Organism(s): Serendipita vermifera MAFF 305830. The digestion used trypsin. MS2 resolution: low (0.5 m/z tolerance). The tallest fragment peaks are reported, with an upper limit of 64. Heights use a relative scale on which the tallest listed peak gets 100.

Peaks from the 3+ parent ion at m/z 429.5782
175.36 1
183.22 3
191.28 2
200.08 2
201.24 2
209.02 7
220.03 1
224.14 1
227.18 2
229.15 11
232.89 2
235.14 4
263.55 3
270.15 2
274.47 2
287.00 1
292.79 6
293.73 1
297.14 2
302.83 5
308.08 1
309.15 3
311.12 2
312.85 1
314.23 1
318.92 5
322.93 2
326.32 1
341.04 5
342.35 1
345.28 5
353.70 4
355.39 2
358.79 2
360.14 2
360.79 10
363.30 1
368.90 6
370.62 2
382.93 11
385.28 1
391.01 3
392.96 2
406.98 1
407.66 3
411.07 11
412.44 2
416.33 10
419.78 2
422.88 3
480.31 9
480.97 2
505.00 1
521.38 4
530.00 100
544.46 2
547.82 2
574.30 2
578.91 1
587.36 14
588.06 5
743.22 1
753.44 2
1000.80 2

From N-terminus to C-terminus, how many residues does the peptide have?
It contains 12 residues.

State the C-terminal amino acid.
R (arginine).

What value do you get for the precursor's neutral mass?
Applying (m/z − 1.00728) × 3 yields 1285.713 Da.

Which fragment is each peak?
345.28: y3 +AVR, 416.33: y4 +A, 422.88: y8++, 480.31: y9++ +D, 530.00: y10++ +V, 587.36: y11++ +D, 229.15: b2 +LD

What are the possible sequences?
* LDVDKATQAAVR, probability 0.99